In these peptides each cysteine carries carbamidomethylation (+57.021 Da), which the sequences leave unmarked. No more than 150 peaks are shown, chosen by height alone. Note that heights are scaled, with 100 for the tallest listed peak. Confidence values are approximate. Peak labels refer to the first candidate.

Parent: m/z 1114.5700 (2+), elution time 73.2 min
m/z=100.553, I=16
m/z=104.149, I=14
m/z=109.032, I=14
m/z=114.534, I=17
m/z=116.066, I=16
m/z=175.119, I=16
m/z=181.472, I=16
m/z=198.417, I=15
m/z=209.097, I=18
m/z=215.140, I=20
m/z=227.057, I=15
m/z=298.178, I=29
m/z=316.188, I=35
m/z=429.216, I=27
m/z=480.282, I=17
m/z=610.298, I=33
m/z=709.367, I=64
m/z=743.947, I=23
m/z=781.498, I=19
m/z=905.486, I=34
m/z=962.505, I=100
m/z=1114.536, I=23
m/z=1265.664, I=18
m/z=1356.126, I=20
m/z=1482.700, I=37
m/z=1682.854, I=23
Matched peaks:
mz,ion
610.298,y_5
709.367,y_6 +V
905.486,y_8 +PV
962.505,y_9 +G
1265.664,y_12 +GFV
1482.700,y_14 +GC
1682.854,y_16 +SL
215.140,b_2 +TL
316.188,b_3 +T
298.178,b_3-H2O
429.216,b_4-H2O
Sequence: TLTMVSLGCGFVGPVVGGWYK
Confidence: 0.90
Close rivals: none
Theoretical neutral mass: 2227.1170 Da; Mass error: +3.8 ppm; Intensity explained: 62%; Source protein: Mitochondrial inner membrane protein Mpv17 (MPV17, P39210); Protein positions: 51-71; Species: Homo sapiens; Precursor neutral mass: 2227.125 Da; Residues whose order the peaks leave open: T1-L2, M4-V5, S6-L7, G8-C9, G10-V12, P14-V15, G17-K21

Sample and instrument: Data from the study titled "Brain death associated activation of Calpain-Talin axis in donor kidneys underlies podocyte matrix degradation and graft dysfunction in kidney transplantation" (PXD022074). Source organism: Homo sapiens. The sample: run type: fraction series; material: kidney cortex biopsy, pooled; fraction: gel slice 22. The peptides come from proteins digested with trypsin. Note that the instrument was Q Exactive HF.